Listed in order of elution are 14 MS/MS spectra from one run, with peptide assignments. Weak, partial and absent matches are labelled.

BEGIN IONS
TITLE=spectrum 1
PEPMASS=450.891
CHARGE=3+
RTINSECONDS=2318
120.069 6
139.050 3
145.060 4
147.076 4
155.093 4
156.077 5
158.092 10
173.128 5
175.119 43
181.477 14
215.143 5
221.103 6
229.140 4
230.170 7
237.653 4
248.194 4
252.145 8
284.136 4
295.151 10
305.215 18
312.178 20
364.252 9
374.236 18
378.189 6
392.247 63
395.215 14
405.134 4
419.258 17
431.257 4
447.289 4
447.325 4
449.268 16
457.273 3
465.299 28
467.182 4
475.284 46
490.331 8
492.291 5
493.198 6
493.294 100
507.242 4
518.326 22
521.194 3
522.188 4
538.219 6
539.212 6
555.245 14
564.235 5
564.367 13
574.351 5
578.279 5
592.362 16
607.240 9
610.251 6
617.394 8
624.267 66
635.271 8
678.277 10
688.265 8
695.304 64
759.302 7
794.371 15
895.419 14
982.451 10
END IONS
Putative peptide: [TMTpro]-STVAS[Dehydrated]C[Carbamidomethyl]M[Oxidation]HR (confidence 90%)
Modifications: a TMTpro tag on the N-terminus, dehydration on S5, carbamidomethylation on C6 and oxidation on M7 | Molecular formula: C48[13C]7H92N16[15N]2O17S2 | Monoisotopic mass: 1349.6505 Da | Bond coverage: 6 of 8 | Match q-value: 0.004
Interpreted peaks: 158.092 y1-17, 175.119 y1, 295.151 y2-17, 305.215 tag ion, 312.178 y2, 364.252 a1, 392.247 b1, 395.215 y3-64, 465.299 a2, 475.284 b2-18, 493.294 b2, 555.245 y4-64, 564.367 a3, 574.351 b3-18, 592.362 b3, 624.267 y5-64, 688.265 y5, 695.304 y6-64, 759.302 y6, 794.371 y7-64, 895.419 y8-64

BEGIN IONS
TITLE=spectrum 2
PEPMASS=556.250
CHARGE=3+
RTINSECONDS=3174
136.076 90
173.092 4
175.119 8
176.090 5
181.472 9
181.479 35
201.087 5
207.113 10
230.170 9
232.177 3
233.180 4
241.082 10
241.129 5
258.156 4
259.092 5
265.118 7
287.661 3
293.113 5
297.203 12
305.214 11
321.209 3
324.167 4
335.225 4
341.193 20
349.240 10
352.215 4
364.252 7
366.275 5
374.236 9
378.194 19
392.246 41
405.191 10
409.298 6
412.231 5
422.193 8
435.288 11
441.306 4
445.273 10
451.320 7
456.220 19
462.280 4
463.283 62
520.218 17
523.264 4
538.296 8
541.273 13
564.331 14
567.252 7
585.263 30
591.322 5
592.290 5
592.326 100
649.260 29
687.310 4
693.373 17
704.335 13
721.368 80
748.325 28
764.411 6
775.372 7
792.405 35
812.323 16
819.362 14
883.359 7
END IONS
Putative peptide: [TMTpro]-SAEEAYEEM[Oxidation]MR with an M+1 precursor (confidence 50%) or [TMTpro]-SAEEAYEEMM[Oxidation]R with an M+1 precursor (confidence 35%)
Protein match: Protein bassoon (BSN, Q9UPA5)
Interpreted peaks for the first candidate: 136.076 imm. Y, 173.092 int. AE-28, 175.119 y1, 201.087 int. AE, 241.082 int. EE-18, 259.092 int. EE, 265.118 int. YE-28, 293.113 int. YE, 305.214 tag ion, 364.252 a1, 392.246 b1, 435.288 a2, 445.273 b2-18, 463.283 b2, 564.331 a3, 592.326 b3, 693.373 a4, 721.368 b4, 764.411 a5, 792.405 b5

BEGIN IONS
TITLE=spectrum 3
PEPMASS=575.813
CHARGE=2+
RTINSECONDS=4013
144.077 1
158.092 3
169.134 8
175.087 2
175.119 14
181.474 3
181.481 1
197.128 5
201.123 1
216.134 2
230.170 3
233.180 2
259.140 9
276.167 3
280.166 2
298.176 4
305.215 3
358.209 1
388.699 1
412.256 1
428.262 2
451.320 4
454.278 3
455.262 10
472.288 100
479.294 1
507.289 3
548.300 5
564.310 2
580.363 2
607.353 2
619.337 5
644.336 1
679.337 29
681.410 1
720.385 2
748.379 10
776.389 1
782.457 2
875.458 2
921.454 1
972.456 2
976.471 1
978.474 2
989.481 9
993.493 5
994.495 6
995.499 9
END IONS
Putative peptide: [TMTpro]-W[Oxidation]GDPVTR (confidence 90%)
Modifications: a TMTpro tag on the N-terminus and oxidation on W1 | Molecular formula: C45[13C]7H80N12[15N]2O15 | Monoisotopic mass: 1149.6103 Da | Bond coverage: 6 of 6 | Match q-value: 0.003
Interpreted peaks: 158.092 y1-17, 169.134 int. PV-28, 175.119 y1, 197.128 int. PV, 201.123 int. VT, 259.140 y2-17, 276.167 y2, 280.166 int. PVT-18, 298.176 int. PVT, 305.215 tag ion, 358.209 y3-17, 454.278 y4-18, 455.262 y4-17, 472.288 y4, 479.294 a1, 507.289 b1, 564.310 b2, 644.336 y6, 679.337 b3, 776.389 b4, 875.458 b5

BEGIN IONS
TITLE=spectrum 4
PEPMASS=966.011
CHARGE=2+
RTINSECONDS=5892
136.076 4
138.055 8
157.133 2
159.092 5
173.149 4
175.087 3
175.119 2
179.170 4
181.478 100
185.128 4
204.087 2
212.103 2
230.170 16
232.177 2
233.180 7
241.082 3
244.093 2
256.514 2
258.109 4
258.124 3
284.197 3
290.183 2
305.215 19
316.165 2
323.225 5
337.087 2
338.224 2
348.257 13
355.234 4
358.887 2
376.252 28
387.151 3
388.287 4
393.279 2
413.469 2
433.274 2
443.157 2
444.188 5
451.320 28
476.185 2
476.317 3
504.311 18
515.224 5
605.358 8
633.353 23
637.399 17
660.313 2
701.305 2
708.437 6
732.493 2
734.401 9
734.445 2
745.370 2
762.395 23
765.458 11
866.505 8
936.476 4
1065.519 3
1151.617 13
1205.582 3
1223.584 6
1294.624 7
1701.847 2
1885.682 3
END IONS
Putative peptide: [TMTpro]-AQEEW[Oxidation]TTGAWK[TMTpro] (confidence 75%)
Interpreted peaks: 159.092 imm. W, 258.109 int. QE, 258.124 int. AW, 305.215 tag ion, 348.257 a1, 376.252 b1, 387.151 int. QEE, 451.320 y1, 476.317 a2, 504.311 b2, 605.358 a3, 633.353 b3, 637.399 y2, 708.437 y3, 734.401 a4, 745.370 b4-17, 762.395 b4, 765.458 y4, 866.505 y5, 1065.519 b6, 1151.617 y7-18, 1205.582 b8-18, 1223.584 b8, 1294.624 b9

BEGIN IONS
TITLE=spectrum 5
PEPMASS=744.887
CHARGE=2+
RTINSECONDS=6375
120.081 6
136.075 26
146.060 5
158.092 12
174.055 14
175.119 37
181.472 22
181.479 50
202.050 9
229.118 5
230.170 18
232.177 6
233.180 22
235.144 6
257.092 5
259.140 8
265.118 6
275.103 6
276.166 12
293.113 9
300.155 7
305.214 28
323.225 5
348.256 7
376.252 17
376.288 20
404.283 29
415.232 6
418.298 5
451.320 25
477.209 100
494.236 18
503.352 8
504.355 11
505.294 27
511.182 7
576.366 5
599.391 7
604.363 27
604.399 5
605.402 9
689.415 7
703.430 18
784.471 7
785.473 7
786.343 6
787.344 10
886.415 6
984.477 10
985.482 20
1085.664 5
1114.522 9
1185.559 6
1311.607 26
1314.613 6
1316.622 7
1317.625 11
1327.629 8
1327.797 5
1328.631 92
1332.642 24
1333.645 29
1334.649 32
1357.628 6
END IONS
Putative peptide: [TMTpro]-AEVVYEW[Dioxidation]TR (confidence 90%)
Modifications: a TMTpro tag on the N-terminus and dioxidation on W7 | Molecular formula: C61[13C]7H102N14[15N]2O21 | Monoisotopic mass: 1487.7581 Da | Bond coverage: 7 of 8 | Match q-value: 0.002
Interpreted peaks: 136.075 imm. Y, 158.092 y1-17, 175.119 y1, 259.140 y2-17, 276.166 y2, 305.214 tag ion, 348.256 a1, 376.252 b1, 477.209 y3-17, 494.236 y3, 505.294 b2, 511.182 int. YEW[Dioxidation], 576.366 a3, 604.363 b3, 703.430 b4, 786.343 y5, 984.477 y7

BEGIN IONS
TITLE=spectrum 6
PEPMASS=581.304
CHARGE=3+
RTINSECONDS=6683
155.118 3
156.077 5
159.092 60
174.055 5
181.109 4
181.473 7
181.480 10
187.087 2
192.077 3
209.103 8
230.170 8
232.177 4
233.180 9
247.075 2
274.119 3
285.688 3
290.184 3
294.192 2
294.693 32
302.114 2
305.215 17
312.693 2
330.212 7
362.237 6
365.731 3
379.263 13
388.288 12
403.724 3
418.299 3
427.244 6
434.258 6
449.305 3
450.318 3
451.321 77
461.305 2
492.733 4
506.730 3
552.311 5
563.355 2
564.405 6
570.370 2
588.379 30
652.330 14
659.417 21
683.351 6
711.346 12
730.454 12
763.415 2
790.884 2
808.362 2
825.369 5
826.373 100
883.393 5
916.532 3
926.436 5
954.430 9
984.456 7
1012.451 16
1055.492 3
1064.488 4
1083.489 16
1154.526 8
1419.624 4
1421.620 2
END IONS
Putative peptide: [TMTpro]-GW[Dioxidation]MDWAAHK[TMTpro] (confidence 85%) or [TMTpro]-GWM[Dioxidation]DWAAHK[TMTpro] (confidence 5%)
Modifications: a TMTpro tag on the N-terminus, dioxidation on W2 and a TMTpro tag on K9 | Molecular formula: C67[13C]14H118N16[15N]4O20S | Monoisotopic mass: 1740.8903 Da | Bond coverage: 7 of 8 | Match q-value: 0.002
Interpreted peaks for the first candidate: 159.092 imm. W, 181.109 int. AH-28, 209.103 int. AH, 247.075 int. MD, 274.119 int. DW-28, 294.693 y2(2+), 302.114 int. DW, 305.215 tag ion, 330.212 y3(2+), 362.237 b1, 365.731 y4(2+), 451.321 y1, 552.311 a2, 570.370 y2-18, 588.379 y2, 659.417 y3, 683.351 a3, 711.346 b3, 730.454 y4, 808.362 b4-18, 826.373 b4, 916.532 y5, 984.456 a5, 1012.451 b5, 1055.492 a6, 1083.489 b6, 1154.526 b7

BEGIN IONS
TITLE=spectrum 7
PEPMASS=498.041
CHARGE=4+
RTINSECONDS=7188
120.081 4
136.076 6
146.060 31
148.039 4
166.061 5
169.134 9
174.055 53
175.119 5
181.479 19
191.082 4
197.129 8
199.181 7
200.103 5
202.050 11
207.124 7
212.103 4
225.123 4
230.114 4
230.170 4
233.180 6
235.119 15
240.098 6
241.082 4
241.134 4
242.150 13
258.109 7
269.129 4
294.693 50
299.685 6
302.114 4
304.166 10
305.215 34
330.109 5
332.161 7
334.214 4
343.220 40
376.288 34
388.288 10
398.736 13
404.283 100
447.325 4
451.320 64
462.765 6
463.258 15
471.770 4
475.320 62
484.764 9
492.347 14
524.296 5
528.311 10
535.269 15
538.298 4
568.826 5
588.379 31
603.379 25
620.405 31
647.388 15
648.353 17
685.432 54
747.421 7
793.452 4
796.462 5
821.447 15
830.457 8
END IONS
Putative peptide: [TMTpro]-VAQW[Dioxidation]LIQEPHK[TMTpro] (confidence 90%)
Modifications: a TMTpro tag on the N-terminus, dioxidation on W4 and a TMTpro tag on K11 | Molecular formula: C79[13C]14H147N19[15N]4O24 | Monoisotopic mass: 1988.1340 Da | Bond coverage: 9 of 10 | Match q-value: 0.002 | Protein match: Adenosine kinase (Adk, P55264)
Interpreted peaks: 200.103 int. AQ, 207.124 int. PH-28, 230.114 int. QE-28, 235.119 int. PH, 240.098 int. QE-18, 242.150 int. IQ, 258.109 int. QE, 294.693 y2(2+), 304.166 int. W[Dioxidation]L-28, 305.215 tag ion, 332.161 int. W[Dioxidation]L, 343.220 y3(2+), 376.288 a1, 398.736 y4-18(2+), 404.283 b1, 447.325 a2, 451.320 y1, 462.765 y5-18(2+), 463.258 y5-17(2+), 471.770 y5(2+), 475.320 b2, 528.311 y6(2+), 588.379 y2, 603.379 b3, 685.432 y3, 793.452 a4, 796.462 y4-18, 821.447 b4

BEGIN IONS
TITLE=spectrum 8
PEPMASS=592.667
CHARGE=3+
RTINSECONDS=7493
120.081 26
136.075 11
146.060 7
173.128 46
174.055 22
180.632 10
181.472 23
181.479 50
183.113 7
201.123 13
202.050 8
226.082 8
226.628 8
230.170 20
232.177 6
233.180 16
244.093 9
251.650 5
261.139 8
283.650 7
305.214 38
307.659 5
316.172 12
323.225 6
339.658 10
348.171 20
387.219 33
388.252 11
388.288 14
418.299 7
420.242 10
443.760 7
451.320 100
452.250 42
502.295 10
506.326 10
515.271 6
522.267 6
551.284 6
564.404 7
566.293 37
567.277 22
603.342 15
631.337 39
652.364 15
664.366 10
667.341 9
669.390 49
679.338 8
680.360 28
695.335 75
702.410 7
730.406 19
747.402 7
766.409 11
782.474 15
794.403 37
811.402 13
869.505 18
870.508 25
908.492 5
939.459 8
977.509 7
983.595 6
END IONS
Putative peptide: [TMTpro]-M[Oxidation]NEVISLW[Dioxidation]K[TMTpro] (confidence 90%)
Modifications: a TMTpro tag on the N-terminus, oxidation on M1, dioxidation on W8 and a TMTpro tag on K9 | Molecular formula: C67[13C]14H132N14[15N]4O23S | Monoisotopic mass: 1774.9785 Da | Bond coverage: 8 of 8 | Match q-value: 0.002
Interpreted peaks: 305.214 tag ion, 451.320 y1, 452.250 b1, 502.295 b2-64, 566.293 b2, 631.337 b3-64, 652.364 y2-17, 667.341 a3, 669.390 y2, 695.335 b3, 730.406 b4-64, 766.409 a4, 782.474 y3, 794.403 b4, 869.505 y4

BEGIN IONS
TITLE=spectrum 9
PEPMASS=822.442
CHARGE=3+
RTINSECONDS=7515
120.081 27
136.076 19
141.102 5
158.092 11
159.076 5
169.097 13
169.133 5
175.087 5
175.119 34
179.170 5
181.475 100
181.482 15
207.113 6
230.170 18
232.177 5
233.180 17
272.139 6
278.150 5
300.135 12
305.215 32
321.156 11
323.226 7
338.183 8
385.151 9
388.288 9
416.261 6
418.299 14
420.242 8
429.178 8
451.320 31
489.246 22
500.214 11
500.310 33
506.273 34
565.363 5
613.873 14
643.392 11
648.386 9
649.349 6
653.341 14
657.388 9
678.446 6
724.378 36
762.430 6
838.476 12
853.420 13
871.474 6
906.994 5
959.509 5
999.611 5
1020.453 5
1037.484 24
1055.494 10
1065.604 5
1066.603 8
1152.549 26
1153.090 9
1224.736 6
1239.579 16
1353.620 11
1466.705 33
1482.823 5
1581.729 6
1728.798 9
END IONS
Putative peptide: [TMTpro]-K[TMTpro]FDLNSPW[Oxidation]EAFPAYR (confidence 90%)
Modifications: a TMTpro tag on the N-terminus, a TMTpro tag on K1 and oxidation on W8 | Molecular formula: C104[13C]14H171N23[15N]4O30 | Monoisotopic mass: 2464.3036 Da | Bond coverage: 13 of 14 | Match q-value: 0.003 | Protein match: NADH dehydrogenase [ubiquinone] iron-sulfur protein 3, mitochondrial (Ndufs3, Q9DCT2)
Interpreted peaks: 120.081 imm. F, 136.076 imm. Y, 141.102 int. PA-28, 158.092 y1-17, 169.097 int. PA, 175.119 y1, 272.139 int. PW[Oxidation]-28, 300.135 int. PW[Oxidation], 305.215 tag ion, 321.156 y2-17, 338.183 y2, 429.178 int. PW[Oxidation]E, 489.246 y4-17, 500.214 int. PW[Oxidation]EA, 500.310 b3(2+), 506.273 y4, 613.873 b5(2+), 648.386 b6-18(2+), 653.341 y5, 657.388 b6(2+), 724.378 y6, 853.420 y7, 871.474 b9(2+), 906.994 b10(2+), 999.611 b3, 1037.484 y8-18, 1055.494 y8, 1152.549 y9, 1239.579 y10, 1353.620 y11, 1466.705 y12, 1581.729 y13, 1728.798 y14

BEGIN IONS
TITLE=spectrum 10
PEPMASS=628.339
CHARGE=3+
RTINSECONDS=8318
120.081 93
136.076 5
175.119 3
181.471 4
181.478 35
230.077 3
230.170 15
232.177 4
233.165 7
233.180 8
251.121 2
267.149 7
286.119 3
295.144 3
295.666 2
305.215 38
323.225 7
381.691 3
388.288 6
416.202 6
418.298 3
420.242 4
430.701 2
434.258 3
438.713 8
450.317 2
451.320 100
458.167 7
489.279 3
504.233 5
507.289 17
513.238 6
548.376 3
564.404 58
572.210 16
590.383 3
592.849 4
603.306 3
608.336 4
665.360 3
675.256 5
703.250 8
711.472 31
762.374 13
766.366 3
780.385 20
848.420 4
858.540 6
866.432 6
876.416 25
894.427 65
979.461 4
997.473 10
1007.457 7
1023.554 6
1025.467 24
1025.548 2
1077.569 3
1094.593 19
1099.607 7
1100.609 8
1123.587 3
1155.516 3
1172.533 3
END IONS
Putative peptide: [TMTpro]-W[Oxidation]TGDNMFFIK[TMTpro] (confidence 90%)
Modifications: a TMTpro tag on the N-terminus, oxidation on W1 and a TMTpro tag on K10 | Molecular formula: C76[13C]14H133N15[15N]4O22S | Monoisotopic mass: 1881.9944 Da | Bond coverage: 9 of 9 | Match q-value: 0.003
Interpreted peaks: 120.081 imm. F, 230.077 int. DN, 267.149 int. FF-28, 295.144 int. FF, 305.215 tag ion, 451.320 y1, 507.289 b1, 564.404 y2, 608.336 b2, 665.360 b3, 711.472 y3, 762.374 b4-18, 780.385 b4, 858.540 y4, 866.432 a5, 876.416 b5-18, 894.427 b5, 997.473 a6, 1007.457 b6-18, 1025.467 b6, 1155.516 b7-17, 1172.533 b7

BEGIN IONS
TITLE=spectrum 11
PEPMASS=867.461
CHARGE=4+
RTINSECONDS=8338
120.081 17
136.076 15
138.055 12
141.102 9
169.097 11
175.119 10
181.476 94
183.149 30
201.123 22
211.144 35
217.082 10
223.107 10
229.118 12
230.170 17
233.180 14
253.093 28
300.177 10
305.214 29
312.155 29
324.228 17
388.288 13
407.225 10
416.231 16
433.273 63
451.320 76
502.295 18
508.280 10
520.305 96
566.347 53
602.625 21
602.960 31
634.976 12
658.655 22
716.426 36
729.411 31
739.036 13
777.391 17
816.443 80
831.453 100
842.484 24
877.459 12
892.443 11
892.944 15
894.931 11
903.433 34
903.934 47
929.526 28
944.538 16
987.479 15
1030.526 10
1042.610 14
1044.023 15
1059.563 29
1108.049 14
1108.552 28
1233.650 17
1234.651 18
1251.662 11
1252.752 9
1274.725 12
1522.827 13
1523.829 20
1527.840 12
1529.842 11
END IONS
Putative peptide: [TMTpro]-QSPVDIDTATAQHDPALQPLLISYDK[TMTpro] + a sodium ion in place of a proton (+21.982 Da) (site open) (confidence 90%)
Interpreted peaks: 136.076 imm. Y, 141.102 int. PA-28, 169.097 int. PA, 183.149 int. PL-28, 201.123 int. IS, 211.144 int. PL, 217.082 int. DT, 229.118 int. DI, 305.214 tag ion, 312.155 int. PVD, 324.228 int. PLL, 433.273 b1, 451.320 y1, 502.295 b2-18, 520.305 b2, 566.347 y2, 716.426 b4, 729.411 y3, 816.443 y4, 831.453 b5, 903.433 b14(2+), 903.934 b14(2+) isotope, 929.526 y5, 944.538 b6, 987.479 b16(2+), 1042.610 y6, 1044.023 b17(2+), 1059.563 b7, 1108.049 b18(2+), 1108.552 b18(2+) isotope, 1252.752 y8

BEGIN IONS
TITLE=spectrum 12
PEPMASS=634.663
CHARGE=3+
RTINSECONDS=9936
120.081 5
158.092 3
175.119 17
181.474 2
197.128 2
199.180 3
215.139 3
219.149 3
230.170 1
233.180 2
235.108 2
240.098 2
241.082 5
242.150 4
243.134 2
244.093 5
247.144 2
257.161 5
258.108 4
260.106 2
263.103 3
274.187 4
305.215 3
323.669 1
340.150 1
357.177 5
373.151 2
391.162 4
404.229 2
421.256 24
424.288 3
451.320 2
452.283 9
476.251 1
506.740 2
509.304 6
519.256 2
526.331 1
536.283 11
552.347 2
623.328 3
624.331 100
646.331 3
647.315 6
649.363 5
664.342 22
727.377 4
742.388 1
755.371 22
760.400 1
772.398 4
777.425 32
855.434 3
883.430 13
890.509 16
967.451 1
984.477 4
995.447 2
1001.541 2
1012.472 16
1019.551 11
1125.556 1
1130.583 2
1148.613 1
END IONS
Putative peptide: [TMTpro]-FGDMQEIIQN[Deamidated]FVR (confidence 99%)
Modifications: a TMTpro tag on the N-terminus and deamidation on N10 | Molecular formula: C79[13C]7H133N19[15N]2O25S | Monoisotopic mass: 1900.9678 Da | Bond coverage: 12 of 12 | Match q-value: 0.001
Interpreted peaks: 120.081 imm. F, 158.092 y1-17, 175.119 y1, 215.139 int. EI-28, 219.149 int. FV-28, 235.108 int. N[Deamidated]F-28, 240.098 int. QE-18, 242.150 int. IQ, 243.134 int. EI, 244.093 int. QN[Deamidated], 247.144 int. FV, 257.161 y2-17, 258.108 int. QE, 260.106 int. MQ, 263.103 int. N[Deamidated]F, 274.187 y2, 305.215 tag ion, 357.177 int. IQN[Deamidated], 391.162 int. QN[Deamidated]F, 404.229 y3-17, 421.256 y3, 424.288 a1, 452.283 b1, 509.304 b2, 519.256 y4-17, 536.283 y4, 624.331 b3, 647.315 y5-17, 664.342 y5, 727.377 a4, 755.371 b4, 760.400 y6-17, 777.425 y6, 855.434 a5, 883.430 b5, 890.509 y7, 984.477 a6, 995.447 b6-17, 1001.541 y8-18, 1012.472 b6, 1019.551 y8, 1125.556 b7, 1130.583 y9-17

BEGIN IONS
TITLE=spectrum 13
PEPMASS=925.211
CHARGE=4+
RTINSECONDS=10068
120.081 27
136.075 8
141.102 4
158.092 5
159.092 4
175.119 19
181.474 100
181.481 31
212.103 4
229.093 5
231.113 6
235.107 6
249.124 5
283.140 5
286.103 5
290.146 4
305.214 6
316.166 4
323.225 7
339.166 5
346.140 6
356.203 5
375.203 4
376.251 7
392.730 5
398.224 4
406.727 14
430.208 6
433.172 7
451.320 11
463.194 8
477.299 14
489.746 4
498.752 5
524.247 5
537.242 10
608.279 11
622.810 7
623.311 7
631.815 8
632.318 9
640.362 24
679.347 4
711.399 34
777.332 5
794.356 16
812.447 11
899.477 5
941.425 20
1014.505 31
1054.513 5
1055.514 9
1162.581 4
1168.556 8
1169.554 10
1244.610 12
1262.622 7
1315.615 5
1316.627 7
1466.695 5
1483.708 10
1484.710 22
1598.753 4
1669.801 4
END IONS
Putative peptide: [TMTpro]-ATYATSDFTLLELNNAANPAFNLFWAGW[Trp->Kynurenin]DR (confidence 90%)
Modifications: a TMTpro tag on the N-terminus and oxidation to kynurenine on W28 | Molecular formula: C164[13C]7H246N40[15N]2O50 | Monoisotopic mass: 3696.8174 Da | Bond coverage: 18 of 29 | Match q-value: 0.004 | Protein match: Protease 1 (P15636)
Interpreted peaks: 120.081 imm. F, 136.075 imm. Y, 158.092 y1-17, 159.092 imm. W, 175.119 y1, 212.103 int. NP, 229.093 int. NN, 231.113 int. FT-18, 235.107 int. YA, 249.124 int. FT, 283.140 int. ANP, 290.146 y2, 305.214 tag ion, 316.166 int. PAF, 375.203 int. FNL, 376.251 b1, 430.208 int. NPAF, 463.194 y3-17, 477.299 b2, 537.242 y4, 608.279 y5, 640.362 b3, 711.399 b4, 777.332 y6-17, 794.356 y6, 812.447 b5, 899.477 b6, 941.425 y7, 1014.505 b7, 1054.513 y8, 1168.556 y9, 1169.554 y9 isotope, 1244.610 b9-18, 1262.622 b9, 1315.615 y10, 1316.627 y10 isotope, 1466.695 y12-17, 1483.708 y12

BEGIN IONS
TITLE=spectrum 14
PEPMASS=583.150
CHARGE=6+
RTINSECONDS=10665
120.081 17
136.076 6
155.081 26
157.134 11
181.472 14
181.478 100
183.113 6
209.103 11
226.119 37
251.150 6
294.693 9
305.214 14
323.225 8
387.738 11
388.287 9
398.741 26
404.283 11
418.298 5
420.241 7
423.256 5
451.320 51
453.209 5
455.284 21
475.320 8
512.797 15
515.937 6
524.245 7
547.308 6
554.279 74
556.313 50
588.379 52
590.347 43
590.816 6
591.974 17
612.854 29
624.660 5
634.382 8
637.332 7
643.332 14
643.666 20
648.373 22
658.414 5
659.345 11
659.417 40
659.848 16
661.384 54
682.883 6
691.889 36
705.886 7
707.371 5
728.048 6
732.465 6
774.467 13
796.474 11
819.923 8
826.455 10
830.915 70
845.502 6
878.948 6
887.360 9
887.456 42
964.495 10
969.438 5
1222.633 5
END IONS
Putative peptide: [TMTpro]-VADALANAAGHLDDLPGALSALSDLHAHK[TMTpro] + a sodium ion in place of a proton (+21.982 Da) (site open) (confidence 90%)
Interpreted peaks: 155.081 int. PG, 209.103 int. HA, 226.119 int. PGA, 251.150 int. HL, 294.693 y2(2+), 305.214 tag ion, 398.741 y4(2+), 404.283 b1, 451.320 y1, 453.209 int. SDLH, 455.284 y5(2+), 475.320 b2, 512.797 y6(2+), 515.937 y28(6+), 547.308 y7-18(2+), 556.313 y7(2+), 588.379 y2, 590.347 b3, 612.854 y8(2+), 648.373 y9(2+), 659.417 y3, 661.384 b4, 682.883 y10-18(2+), 691.889 y10(2+), 774.467 b5, 796.474 y4, 830.915 b14(2+), 845.502 b6, 878.948 b15-17(2+), 887.456 b15(2+), 964.495 b17(2+)

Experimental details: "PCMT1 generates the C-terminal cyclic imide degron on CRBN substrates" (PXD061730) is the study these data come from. The study covers Homo sapiens and Mus musculus. Protease used: trypsin. Instrument: Orbitrap Eclipse (fragmentation by HCD).